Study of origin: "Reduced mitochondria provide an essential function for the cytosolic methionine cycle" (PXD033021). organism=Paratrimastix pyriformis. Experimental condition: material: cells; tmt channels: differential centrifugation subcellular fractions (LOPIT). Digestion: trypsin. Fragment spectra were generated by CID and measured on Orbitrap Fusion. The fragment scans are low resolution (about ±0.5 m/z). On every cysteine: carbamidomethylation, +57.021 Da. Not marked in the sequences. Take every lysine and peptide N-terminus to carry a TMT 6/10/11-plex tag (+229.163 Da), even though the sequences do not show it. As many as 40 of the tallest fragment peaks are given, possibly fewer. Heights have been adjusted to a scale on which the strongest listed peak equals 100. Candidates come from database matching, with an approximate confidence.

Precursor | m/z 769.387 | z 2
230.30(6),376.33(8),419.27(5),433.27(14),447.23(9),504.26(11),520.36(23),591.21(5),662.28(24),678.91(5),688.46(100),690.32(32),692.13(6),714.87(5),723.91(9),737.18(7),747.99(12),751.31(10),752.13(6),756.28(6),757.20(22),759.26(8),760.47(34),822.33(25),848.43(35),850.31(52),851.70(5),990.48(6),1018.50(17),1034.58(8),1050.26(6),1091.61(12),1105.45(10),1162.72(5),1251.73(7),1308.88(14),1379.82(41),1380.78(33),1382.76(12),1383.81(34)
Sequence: GCGWCPASGK 0.99
PTMs: only the fixed ones
Monoisotopic mass: 1536.7583 Da
Explained intensity: 62%
Bonds covered: 8 of 9
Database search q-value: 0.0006
Protein match: PSI domain-containing protein (PAPYR_1971, A0ABQ8USA2)
Protein positions: 136-145
Peptide ends: one end was not made by the enzyme
Stretches of unproven order: P6-A7
Ion assignments:
  376.33 y1
  419.27 a2
  433.27 y2
  447.23 b2
  504.26 b3
  520.36 y3
  662.28 a4
  688.46 y5
  690.32 b4
  760.47 p-H2O²⁺
  822.33 a5
  848.43 y6
  850.31 b5
  990.48 a7
  1018.50 b7
  1034.58 y7
  1091.61 y8
  1105.45 b8
  1251.73 y9